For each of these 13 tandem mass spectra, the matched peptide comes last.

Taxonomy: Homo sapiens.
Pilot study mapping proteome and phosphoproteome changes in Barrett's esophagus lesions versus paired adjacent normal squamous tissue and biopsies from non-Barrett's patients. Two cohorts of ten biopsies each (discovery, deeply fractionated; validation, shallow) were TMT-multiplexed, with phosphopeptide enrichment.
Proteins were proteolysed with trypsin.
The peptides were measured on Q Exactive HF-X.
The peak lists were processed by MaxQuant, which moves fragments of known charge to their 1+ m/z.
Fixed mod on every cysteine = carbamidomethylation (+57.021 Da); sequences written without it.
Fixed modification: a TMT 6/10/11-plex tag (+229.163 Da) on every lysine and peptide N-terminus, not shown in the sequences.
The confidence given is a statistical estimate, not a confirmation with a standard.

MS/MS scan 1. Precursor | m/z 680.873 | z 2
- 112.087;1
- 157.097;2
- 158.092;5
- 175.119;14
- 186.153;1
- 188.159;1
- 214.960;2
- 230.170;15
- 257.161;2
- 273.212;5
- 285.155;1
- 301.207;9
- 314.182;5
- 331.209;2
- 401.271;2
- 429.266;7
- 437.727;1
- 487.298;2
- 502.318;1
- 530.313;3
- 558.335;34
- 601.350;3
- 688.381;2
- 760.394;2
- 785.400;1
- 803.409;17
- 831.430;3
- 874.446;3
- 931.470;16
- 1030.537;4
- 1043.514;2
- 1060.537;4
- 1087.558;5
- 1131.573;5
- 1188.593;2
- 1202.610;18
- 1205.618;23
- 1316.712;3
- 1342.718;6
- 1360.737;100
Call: AQTASDAGVGVR
Chance of being right: 99%
Also possible: -
Calculated mass: 1359.7309 Da | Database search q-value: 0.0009 | Protein: Endoribonuclease Dicer (DICER1, Q9UPY3) | Protein positions: 1072-1083 | Neutral mass: 1359.731 Da | Stretches of unproven order: none
Explained peaks: prec (1360.737), y6 (558.335), b6 (803.409), b8 (931.470), whole tag (230.170), y1 (175.119), b1 (301.207), b2 (429.266), a1 (273.212), y3-NH3 (314.182), y1-NH3 (158.092), b10 (1087.558), y11 (1060.537), b9 (1030.537), y9 (831.430), b4 (601.350), b3 (530.313), b7 (874.446), internal GV (157.097), y2-NH3 (257.161), y3 (331.209), y8 (760.394), y5 (487.298), y11-NH3 (1043.514), b5 (688.381), a2 (401.271), imm(R-NH3) (112.087), b6-H2O (785.400), internal AGVG (285.155), a3 (502.318)

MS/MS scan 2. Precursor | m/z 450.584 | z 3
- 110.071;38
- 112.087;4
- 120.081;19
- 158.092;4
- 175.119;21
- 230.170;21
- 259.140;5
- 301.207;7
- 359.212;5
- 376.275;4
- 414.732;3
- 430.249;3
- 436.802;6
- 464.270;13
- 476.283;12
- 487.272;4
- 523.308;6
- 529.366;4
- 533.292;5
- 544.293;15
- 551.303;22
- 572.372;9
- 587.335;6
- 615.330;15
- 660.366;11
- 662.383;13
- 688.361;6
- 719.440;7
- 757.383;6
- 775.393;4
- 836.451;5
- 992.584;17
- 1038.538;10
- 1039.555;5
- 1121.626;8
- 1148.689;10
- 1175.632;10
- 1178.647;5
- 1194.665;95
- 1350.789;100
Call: AYSHSVSLTR
Chance of being right: 99%
Also possible: -
Calculated mass: 1348.7302 Da | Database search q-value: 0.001 | Protein: IgGFc-binding protein (FCGBP, Q9Y6R7) | Protein positions: 535-544 | Neutral mass: 1348.730 Da | Stretches of unproven order: S7-T9
Explained peaks: imm(H) (110.071), b3 (551.303), whole tag (230.170), y1 (175.119), b2 (464.270), y6 (662.383), y4 (476.283), a4 (660.366), b9 (1175.632), b1 (301.207), b5-H2O (757.383), b4 (688.361), a3 (523.308), y2-NH3 (259.140), b3-H2O (533.292), y1-NH3 (158.092), imm(R-NH3) (112.087), b5 (775.393)

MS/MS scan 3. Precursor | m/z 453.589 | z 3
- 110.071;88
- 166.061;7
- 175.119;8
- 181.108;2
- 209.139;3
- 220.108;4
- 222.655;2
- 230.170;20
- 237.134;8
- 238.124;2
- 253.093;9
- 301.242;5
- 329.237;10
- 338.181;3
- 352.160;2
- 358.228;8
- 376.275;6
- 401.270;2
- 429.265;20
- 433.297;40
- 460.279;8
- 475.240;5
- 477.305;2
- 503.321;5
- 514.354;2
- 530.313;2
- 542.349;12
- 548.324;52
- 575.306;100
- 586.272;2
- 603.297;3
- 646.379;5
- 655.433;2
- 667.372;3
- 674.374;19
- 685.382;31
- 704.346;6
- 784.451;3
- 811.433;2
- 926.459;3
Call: VMDVHDGK
Chance of being right: 99%
Also possible: -
Calculated mass: 1357.7430 Da | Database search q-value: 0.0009 | Protein: Keratin, type I cytoskeletal 14 (KRT14, P02533) | Protein positions: 452-459 | Neutral mass: 1357.745 Da | Stretches of unproven order: none
Explained peaks: b3 (575.306), imm(H) (110.071), y3 (548.324), y2 (433.297), y4 (685.382), whole tag (230.170), b4 (674.374), b1 (329.237), internal HD (253.093), b2 (460.279), internal VH (237.134), y1 (376.275), a4 (646.379), a1 (301.242), y5 (784.451), y4-H2O (667.372), internal VH-CO (209.139), b6 (926.459), b5 (811.433), internal DVH (352.160), y3-H2O (530.313)

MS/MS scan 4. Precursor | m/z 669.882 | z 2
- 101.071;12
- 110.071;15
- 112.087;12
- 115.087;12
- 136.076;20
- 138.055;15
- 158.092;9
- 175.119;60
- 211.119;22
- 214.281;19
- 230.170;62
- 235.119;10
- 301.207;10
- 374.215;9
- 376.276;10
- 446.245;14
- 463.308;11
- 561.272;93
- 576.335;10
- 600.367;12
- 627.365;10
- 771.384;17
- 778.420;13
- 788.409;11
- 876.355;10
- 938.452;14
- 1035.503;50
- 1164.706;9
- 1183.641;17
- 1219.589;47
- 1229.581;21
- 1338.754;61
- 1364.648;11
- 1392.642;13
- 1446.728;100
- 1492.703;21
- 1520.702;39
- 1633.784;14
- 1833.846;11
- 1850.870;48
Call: AFQYHSK
Chance of being right: 90%
Also possible: -
Calculated mass: 1337.7498 Da | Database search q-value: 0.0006 | Neutral mass: 1337.749 Da | Stretches of unproven order: none
Explained peaks: whole tag (230.170), prec (1338.754), imm(Y) (136.076), imm(H) (110.071), y5^2+ (446.245), y3 (600.367), imm(Q) (101.071), y2 (463.308), b3 (576.335), y1 (376.276), b1 (301.207)

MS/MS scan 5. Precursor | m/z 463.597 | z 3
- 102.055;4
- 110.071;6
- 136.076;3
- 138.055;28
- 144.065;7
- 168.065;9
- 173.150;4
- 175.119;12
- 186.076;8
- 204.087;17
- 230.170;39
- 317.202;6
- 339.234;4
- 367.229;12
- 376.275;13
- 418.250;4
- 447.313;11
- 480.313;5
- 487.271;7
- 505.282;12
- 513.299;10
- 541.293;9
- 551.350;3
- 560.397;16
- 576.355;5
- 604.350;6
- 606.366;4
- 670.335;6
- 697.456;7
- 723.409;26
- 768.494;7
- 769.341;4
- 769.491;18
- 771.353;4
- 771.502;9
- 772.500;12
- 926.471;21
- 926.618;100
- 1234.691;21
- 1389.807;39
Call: SSHEITEK
Chance of being right: 90%
Also possible: -
Calculated mass: 1387.7713 Da | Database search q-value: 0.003 | Protein: Remodeling and spacing factor 1 (RSF1, Q96T23) | Protein positions: 359-366 | Neutral mass: 1387.769 Da | Stretches of unproven order: S2-H3, T6-E7
Explained peaks: whole tag (230.170), y1 (376.275), a3 (513.299), b3 (541.293), b4 (670.335), imm(H) (110.071), b1 (317.202), imm(E) (102.055), y3 (606.366)

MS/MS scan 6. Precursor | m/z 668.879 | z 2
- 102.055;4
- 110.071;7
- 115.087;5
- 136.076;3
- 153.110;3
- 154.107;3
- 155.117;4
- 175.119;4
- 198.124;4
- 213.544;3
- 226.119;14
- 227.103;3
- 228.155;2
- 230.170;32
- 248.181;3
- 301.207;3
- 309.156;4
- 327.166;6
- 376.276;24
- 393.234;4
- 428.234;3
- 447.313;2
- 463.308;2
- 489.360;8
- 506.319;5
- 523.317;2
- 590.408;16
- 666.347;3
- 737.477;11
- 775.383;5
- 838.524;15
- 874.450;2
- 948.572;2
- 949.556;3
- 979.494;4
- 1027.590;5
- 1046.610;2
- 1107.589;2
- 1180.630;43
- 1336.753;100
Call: AMSLEEAK
Chance of being right: 90%
Also possible: -
Calculated mass: 1335.7474 Da | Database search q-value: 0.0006 | Neutral mass: 1335.743 Da | Stretches of unproven order: M2-E6
Explained peaks: prec (1336.753), whole tag (230.170), y1 (376.276), imm(E) (102.055), b1 (301.207), y2 (447.313)

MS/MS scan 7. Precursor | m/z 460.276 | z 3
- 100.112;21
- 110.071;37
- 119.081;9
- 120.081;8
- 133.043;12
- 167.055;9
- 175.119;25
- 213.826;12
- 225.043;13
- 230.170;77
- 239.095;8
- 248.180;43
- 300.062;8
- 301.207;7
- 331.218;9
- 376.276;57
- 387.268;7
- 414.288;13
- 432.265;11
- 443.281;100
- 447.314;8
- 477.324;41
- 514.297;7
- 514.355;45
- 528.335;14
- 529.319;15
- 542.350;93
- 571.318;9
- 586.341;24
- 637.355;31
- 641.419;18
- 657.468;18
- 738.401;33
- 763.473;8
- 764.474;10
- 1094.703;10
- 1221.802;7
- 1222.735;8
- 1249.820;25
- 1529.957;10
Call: VNVVTCTK
Chance of being right: 99%
Also possible: -
Calculated mass: 1377.8056 Da | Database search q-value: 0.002 | Protein: Suppressor of tumorigenicity 14 protein (ST14, Q9Y5Y6) | Protein positions: 562-569 | Neutral mass: 1377.806 Da | Stretches of unproven order: V1-N2
Explained peaks: b2 (443.281), b3 (542.350), whole tag (230.170), y1 (376.276), a3 (514.355), y2 (477.324), y4 (738.401), y3 (637.355), b4 (641.419), imm(C(cam)) (133.043)

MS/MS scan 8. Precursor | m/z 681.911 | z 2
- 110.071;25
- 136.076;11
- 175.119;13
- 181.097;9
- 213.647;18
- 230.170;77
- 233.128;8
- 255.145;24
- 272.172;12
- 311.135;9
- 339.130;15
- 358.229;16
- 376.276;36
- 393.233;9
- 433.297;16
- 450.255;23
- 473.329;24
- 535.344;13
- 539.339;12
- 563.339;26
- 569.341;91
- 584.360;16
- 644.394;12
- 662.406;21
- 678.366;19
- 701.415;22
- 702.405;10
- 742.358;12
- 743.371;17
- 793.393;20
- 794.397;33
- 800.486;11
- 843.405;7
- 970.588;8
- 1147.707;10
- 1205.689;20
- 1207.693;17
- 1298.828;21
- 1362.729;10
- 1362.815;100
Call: YGLVGPNGK
Chance of being right: 99%
Also possible: -
Calculated mass: 1361.8073 Da | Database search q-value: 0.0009 | Protein: ATP-binding cassette sub-family F member 1 (ABCF1, Q8NE71) | Protein positions: 332-340 | Neutral mass: 1361.807 Da | Stretches of unproven order: P6-N7
Explained peaks: prec (1362.815), whole tag (230.170), y1 (376.276), b3 (563.339), b2 (450.255), y5 (701.415), b4 (662.406), y2 (433.297), a3 (535.344), y4 (644.394), imm(Y) (136.076), y6 (800.486), b1 (393.233), y8 (970.588)

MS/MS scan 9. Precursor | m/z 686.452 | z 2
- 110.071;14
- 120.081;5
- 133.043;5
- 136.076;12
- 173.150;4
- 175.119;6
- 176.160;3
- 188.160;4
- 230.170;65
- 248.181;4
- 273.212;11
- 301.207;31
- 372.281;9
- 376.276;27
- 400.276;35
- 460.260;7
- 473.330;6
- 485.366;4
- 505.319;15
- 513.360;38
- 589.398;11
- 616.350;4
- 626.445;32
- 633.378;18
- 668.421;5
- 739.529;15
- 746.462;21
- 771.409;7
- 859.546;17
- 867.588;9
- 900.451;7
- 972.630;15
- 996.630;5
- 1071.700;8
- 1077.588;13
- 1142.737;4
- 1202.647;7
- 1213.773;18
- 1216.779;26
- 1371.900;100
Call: AVLLLQEK
Chance of being right: 99%
Also possible: -
Calculated mass: 1370.8903 Da | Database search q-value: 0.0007 | Protein: Lanosterol synthase (LSS, P48449) | Protein positions: 463-470 | Neutral mass: 1370.889 Da | Stretches of unproven order: none
Explained peaks: prec (1371.900), whole tag (230.170), b3 (513.360), b2 (400.276), b4 (626.445), b1 (301.207), y1 (376.276), y4 (746.462), y3 (633.378), y5 (859.546), b5 (739.529), y2 (505.319), y6 (972.630), a1 (273.212), a2 (372.281), b6 (867.588), y7 (1071.700), b7 (996.630), y3-NH3 (616.350), a3 (485.366)

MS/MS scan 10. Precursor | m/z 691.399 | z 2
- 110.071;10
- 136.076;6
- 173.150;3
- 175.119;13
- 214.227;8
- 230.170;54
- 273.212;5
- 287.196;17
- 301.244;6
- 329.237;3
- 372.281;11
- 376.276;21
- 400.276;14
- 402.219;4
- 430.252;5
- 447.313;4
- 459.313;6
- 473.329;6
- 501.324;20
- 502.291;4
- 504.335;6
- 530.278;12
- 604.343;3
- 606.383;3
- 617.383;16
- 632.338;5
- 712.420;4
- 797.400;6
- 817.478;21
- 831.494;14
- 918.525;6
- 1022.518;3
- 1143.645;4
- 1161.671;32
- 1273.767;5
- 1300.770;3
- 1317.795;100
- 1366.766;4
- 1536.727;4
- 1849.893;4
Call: GITPNFM[Oxidation]K
Chance of being right: 98%
Also possible: -
Calculated mass: 1380.7841 Da | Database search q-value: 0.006 | Protein: Mitochondrial adenyl nucleotide antiporter SLC25A24 (SLC25A24, Q6NUK1) | Protein positions: 446-453 | Neutral mass: 1380.783 Da | Stretches of unproven order: P4-N5, F6-M7
Explained peaks: whole tag (230.170), y5-CH4SO (817.478), y1 (376.276), b3 (501.324), b1 (287.196), b2 (400.276), a2 (372.281), y2-CH4SO (459.313), y6-CH4SO (918.525), a3 (473.329), b5 (712.420), y3-CH4SO (606.383)

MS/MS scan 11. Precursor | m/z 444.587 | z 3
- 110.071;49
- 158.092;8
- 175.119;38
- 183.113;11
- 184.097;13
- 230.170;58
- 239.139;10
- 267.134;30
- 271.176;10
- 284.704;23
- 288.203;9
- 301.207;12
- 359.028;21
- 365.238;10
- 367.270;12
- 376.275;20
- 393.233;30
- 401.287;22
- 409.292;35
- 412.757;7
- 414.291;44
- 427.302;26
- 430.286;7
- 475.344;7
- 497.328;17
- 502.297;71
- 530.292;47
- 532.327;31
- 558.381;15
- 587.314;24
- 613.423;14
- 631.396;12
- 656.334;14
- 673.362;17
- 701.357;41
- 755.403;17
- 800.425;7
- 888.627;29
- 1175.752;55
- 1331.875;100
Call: YHGNVMLLR
Chance of being right: 99%
Also possible: -
Calculated mass: 1330.7383 Da | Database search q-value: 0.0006 | Protein: Fatty acid synthase (FASN, P49327) | Protein positions: 2439-2447 | Neutral mass: 1330.739 Da | Stretches of unproven order: none
Explained peaks: a2 (502.297), whole tag (230.170), imm(H) (110.071), b2 (530.292), b4 (701.357), y1 (175.119), y4 (532.327), b1 (393.233), b3 (587.314), y3 (401.287), a4 (673.362), y5 (631.396), a1 (365.238), y2-NH3 (271.176), y2 (288.203), y1-NH3 (158.092), b5 (800.425)

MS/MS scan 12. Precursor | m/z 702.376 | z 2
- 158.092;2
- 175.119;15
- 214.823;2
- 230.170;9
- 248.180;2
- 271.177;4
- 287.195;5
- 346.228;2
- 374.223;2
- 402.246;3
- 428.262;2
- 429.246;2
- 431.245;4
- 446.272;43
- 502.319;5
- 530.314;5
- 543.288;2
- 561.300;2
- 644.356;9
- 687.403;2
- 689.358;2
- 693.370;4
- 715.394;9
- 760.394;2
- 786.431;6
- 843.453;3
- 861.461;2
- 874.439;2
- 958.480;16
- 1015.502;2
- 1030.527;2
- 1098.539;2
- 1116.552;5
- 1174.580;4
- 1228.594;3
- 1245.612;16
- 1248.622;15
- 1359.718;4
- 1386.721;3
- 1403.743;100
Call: GSGVNAAGDGTIR
Chance of being right: 99%
Also possible: -
Calculated mass: 1402.7367 Da | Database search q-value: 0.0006 | Protein: Protein-glutamine gamma-glutamyltransferase K (TGM1, P22735) | Protein positions: 94-106 | Neutral mass: 1402.737 Da | Stretches of unproven order: none
Explained peaks: prec (1403.743), y4 (446.272), b9 (958.480), y1 (175.119), whole tag (230.170), b6 (715.394), b5 (644.356), b7 (786.431), b11 (1116.552), b4 (530.314), b1 (287.195), a4 (502.319), b3 (431.245), y2-NH3 (271.177), prec-H2O^2+ (693.370), b8 (843.453), y9 (874.439), y5 (561.300), y4-NH3 (429.246), b2 (374.223), a2 (346.228), y4-H2O (428.262), y1-NH3 (158.092), y5-H2O (543.288), y7 (689.358), y8 (760.394), b11-H2O (1098.539), b10 (1015.502), y11 (1030.527), a6 (687.403)

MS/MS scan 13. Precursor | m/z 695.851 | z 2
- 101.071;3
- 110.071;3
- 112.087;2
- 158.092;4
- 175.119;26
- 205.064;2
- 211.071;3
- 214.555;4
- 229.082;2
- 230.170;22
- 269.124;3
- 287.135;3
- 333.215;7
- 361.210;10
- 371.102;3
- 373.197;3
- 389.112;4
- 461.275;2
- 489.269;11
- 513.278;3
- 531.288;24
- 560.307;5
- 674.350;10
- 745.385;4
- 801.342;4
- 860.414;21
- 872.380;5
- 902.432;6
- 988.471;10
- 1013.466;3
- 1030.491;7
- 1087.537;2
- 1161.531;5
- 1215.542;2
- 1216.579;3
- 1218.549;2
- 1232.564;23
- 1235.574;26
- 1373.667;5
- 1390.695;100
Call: MQANADQVER
Chance of being right: 99%
Also possible: -
Calculated mass: 1389.6874 Da | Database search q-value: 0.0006 | Protein: Envoplakin (EVPL, Q92817) | Protein positions: 46-55 | Neutral mass: 1389.687 Da | Stretches of unproven order: none
Explained peaks: prec (1390.695), y1 (175.119), y4 (531.288), whole tag (230.170), b6 (860.414), b2 (489.269), b7 (988.471), b4 (674.350), b1 (361.210), y9 (1030.491), a1 (333.215), y8 (902.432), b3 (560.307), b5 (745.385), y1-NH3 (158.092), y4-H2O (513.278), b9 (1216.579), imm(Q) (101.071), y2-NH3 (287.135), y9-NH3 (1013.466), imm(R-NH3) (112.087), a2 (461.275), b8 (1087.537)